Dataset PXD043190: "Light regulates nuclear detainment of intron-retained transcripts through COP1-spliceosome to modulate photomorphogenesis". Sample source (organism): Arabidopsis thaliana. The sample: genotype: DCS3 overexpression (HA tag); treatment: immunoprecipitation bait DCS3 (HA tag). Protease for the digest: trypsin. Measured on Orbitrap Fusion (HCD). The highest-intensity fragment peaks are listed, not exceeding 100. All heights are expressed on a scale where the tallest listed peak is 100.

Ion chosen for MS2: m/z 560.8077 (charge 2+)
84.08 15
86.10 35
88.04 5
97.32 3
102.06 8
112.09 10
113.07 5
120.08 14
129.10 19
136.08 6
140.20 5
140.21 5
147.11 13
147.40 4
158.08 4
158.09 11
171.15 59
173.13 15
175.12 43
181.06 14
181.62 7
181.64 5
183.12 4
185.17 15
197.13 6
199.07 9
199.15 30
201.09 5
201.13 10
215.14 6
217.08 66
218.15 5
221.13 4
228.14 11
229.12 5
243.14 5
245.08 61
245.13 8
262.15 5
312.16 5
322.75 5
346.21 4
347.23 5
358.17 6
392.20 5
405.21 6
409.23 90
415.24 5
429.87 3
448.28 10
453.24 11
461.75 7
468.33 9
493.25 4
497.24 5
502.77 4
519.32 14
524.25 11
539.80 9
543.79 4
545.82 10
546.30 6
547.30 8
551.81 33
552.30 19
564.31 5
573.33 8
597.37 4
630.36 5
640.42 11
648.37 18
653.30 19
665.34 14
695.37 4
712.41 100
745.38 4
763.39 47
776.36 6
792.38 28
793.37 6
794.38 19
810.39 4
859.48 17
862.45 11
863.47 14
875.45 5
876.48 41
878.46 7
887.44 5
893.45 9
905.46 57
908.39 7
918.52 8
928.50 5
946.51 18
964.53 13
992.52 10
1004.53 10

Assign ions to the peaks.
86.10: imm(L/I)
88.04: imm(D)
102.06: imm(E)
112.09: imm(R-NH3)
120.08: imm(F)
158.09: y1-NH3
171.15: a2
175.12: y1
199.15: b2
217.08: ED-CO internal
245.08: ED internal
245.13: y2-NH3
262.15: y2
392.20: y3-NH3
405.21: y6^2
409.23: y3
453.24: y7-NH3^2
461.75: y7^2
468.33: b4
502.77: y8-NH3^2
524.25: y4
551.81: prec-H2O^2
552.30: prec-NH3^2
597.37: b5
653.30: y5
695.37: b6-NH3
712.41: b6
792.38: y6-NH3
859.48: b7
905.46: y7-NH3
918.52: a8
928.50: b8-H2O
946.51: b8
1004.53: y8-NH3

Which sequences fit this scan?
- VVIREDFSR: 99%